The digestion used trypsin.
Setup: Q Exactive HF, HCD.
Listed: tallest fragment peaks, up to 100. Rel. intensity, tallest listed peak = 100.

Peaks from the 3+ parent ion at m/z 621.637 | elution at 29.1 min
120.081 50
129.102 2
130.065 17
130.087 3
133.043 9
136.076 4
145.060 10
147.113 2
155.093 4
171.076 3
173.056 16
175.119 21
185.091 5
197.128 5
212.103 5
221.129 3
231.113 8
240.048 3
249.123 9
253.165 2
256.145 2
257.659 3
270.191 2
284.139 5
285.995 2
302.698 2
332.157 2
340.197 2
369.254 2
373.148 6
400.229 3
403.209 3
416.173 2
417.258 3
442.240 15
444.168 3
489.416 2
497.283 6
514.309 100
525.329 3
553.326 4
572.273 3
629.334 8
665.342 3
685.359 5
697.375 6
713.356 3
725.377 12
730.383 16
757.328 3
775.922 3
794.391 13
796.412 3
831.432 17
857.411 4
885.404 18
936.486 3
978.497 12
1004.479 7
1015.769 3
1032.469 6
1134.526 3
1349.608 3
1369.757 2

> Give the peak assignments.
175.119 = y1, 417.258 = y3, 514.309 = y4, 257.659 = y4++, 629.334 = y5, 730.383 = y6, 831.432 = y7, 978.497 = y8, 173.056 = b1, 442.240 = b3, 725.377 = b5, 885.404 = b6, 1032.469 = b7, 1349.608 = b10, 400.229 = y3-NH3, 497.283 = y4-NH3, 713.356 = y6-NH3, 145.060 = a1, 697.375 = a5, 857.411 = a6, 1004.479 = a7, 212.103 = internal PN, 221.129 = internal FT-CO, 231.113 = internal FT-H2O, 249.123 = internal FT, 256.145 = internal PW-CO, 270.191 = internal LR, 284.139 = internal PW, 340.197 = internal PNK, 444.168 = internal PWC[Carbamidomethyl], 553.326 = internal LRPW, 120.081 = immonium F, 133.043 = immonium C(cam)

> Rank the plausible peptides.
[Carbamyl]-ELRPWC[Carbamidomethyl]FTTDPNKR
Certainty: probable, 90%

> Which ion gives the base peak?
Assignment for m/z 514.309: y4, i.e. the last 4 residues (PNKR), charge 1+.

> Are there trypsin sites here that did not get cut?
Number missed: 1, directly after K13.